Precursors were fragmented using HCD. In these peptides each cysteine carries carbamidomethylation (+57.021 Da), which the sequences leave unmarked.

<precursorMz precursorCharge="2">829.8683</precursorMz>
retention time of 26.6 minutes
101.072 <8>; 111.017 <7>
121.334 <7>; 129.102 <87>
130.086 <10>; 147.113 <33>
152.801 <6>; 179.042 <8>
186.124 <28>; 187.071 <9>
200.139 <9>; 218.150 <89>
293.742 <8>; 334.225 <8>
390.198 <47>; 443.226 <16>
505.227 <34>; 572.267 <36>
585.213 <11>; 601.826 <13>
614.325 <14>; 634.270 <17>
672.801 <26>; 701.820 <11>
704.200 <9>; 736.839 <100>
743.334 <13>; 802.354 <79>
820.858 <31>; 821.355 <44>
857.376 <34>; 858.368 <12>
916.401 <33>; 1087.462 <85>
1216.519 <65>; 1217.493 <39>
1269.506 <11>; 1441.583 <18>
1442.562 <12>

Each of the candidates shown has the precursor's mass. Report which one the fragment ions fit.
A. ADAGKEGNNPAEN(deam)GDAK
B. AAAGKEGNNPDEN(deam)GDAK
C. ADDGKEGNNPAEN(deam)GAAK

Answer: A

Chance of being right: 99%
Peak assignments: y1 = 147.113; y2 = 218.150; y4 = 390.198; y5 = 505.227; y6 = 634.270; y8 = 802.354; y9 = 916.401; y11 = 1087.462; y12 = 1216.519; y13^2 = 672.801; y15^2 = 736.839; b2 = 187.071; b5 = 443.226; b6 = 572.267; b8 = 743.334; b9 = 857.376; b15 = 1441.583; y1-H2O = 129.102; y1-NH3 = 130.086; y2-H2O = 200.139; precursor-H2O^2 = 820.858; precursor-NH3^2 = 821.355; internal-GK = 186.124; internal-PAEN(deam)GD = 585.213